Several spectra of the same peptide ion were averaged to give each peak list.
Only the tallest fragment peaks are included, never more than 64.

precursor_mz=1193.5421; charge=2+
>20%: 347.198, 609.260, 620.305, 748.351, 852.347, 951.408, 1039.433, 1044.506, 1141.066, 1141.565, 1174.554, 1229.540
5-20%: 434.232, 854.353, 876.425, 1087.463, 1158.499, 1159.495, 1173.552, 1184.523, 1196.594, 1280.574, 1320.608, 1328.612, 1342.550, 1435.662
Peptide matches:
#1 SNLYMDQVDFEPAQQWSATR (confidence 0.99)
Mods: none; Molecular formula: C104H152N28O35S; Monoisotopic mass: 2385.0696 Da; Share of listed intensity explained: 56%; Cleavages seen: 11 of 19; Order not fixed by the main ion series: S1-M5, D6-Q7, P12-A13, A18-R20
Ions assigned: y9 1044.506, b8 951.408, y6 748.351, b5 609.260, y5 620.305, b7 852.347, y3 347.198, y10 isotope 1174.554, y4 434.232, y7 876.425, precursor-H2O^2 1184.523, b11 1342.550, y12 1435.662, y10 1173.552, y11 1320.608

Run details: In terms of species, the sample is from Zea mays. Fragmentation was carried out by CID.